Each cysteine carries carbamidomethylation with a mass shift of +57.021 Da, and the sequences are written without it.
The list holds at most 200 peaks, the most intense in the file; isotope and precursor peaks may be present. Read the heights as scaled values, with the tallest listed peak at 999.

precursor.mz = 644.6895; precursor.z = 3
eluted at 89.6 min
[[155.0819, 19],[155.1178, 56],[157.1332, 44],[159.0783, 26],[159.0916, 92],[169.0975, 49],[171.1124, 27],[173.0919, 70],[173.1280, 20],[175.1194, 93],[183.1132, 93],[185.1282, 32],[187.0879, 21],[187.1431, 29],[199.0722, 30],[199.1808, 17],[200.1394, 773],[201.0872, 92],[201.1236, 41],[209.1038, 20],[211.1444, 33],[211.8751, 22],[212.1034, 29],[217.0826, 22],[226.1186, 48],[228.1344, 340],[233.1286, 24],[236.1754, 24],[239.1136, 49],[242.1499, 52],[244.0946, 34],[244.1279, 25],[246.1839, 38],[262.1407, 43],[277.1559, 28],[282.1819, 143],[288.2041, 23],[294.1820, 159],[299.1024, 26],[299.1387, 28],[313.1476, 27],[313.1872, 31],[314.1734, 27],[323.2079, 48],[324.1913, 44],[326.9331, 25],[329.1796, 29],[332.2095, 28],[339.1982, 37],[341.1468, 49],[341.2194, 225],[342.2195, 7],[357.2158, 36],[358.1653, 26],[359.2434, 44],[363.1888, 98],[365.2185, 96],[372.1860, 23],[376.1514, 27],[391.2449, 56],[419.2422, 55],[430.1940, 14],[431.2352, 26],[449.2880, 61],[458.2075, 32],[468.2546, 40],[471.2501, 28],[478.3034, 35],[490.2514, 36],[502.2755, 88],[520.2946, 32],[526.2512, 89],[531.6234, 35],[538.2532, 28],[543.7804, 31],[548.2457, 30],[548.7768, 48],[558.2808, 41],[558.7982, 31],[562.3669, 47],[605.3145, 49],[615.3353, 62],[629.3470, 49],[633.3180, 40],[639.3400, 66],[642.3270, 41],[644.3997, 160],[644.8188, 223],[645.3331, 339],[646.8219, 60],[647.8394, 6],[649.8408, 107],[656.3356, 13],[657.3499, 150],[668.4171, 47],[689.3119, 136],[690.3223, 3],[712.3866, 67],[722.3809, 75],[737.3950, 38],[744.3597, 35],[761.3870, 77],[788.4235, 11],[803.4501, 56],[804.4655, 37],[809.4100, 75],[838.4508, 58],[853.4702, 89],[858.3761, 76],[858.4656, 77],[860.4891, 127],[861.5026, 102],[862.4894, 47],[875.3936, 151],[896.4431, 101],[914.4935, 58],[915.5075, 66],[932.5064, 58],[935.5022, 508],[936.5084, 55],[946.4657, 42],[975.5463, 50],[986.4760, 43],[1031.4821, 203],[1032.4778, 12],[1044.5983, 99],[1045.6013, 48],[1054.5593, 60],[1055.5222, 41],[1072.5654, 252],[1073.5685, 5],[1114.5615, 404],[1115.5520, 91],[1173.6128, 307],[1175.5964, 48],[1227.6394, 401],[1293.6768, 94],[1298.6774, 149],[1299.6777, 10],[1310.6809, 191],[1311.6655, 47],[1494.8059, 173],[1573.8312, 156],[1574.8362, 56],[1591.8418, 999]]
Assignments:
mz,ion
294.18,y2 +FK
365.22,y3 +A
183.11,y3^2
478.30,y4 +L
737.40,y6 +MQ
838.45,y7 +T
935.50,y8 +P
468.25,y8^2
1072.57,y9 +H
1173.61,y10 +T
1310.68,y11 +H
712.39,y12^2 +L
1494.81,y13 +A
1591.84,y14 +P
228.13,b2 +NL
341.22,b3 +L
277.16,y2-NH3
1054.56,y9-H2O
1573.83,y14-H2O
323.21,b3-H2O
324.19,b3-NH3
200.14,a2
157.13,internal AL-CO
169.10,internal PA
185.13,internal AL
211.14,internal LP
239.11,internal HT
242.15,internal QL
282.18,internal LPA
313.19,internal QLA
419.24,internal PALH
458.21,internal PTMQ
642.33,internal PTMQLA
657.35,internal PALHTH
342.22,b3 iso1
936.51,y8 iso1
1073.57,y9 iso1
1574.84,y14-H2O iso1
Call: NLLPALHTHPTMQLAFK
Conf.: 99%
Modifications: none
Elemental formula: C89H142N24O22S
Monoisotopic mass: 1931.0451 Da
Precursor mass error: +0.8 ppm
Intensity explained: 45%
Bonds covered: 13 of 16
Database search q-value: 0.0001
Protein match: Uncharacterized protein (g.21069, A0A1B6ENF8)
Order not fixed by the main ion series: N1-L2, M12-Q13, F16-K17

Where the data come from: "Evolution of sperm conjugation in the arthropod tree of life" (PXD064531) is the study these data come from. The sample: organism: Cuerna striata; material: spermatostyles (pooled from several males); extract: SDS-PAGE gel slice, in-gel tryptic digest; fraction: gel slice 3. The digestion used trypsin. The data come from Orbitrap Fusion Lumos.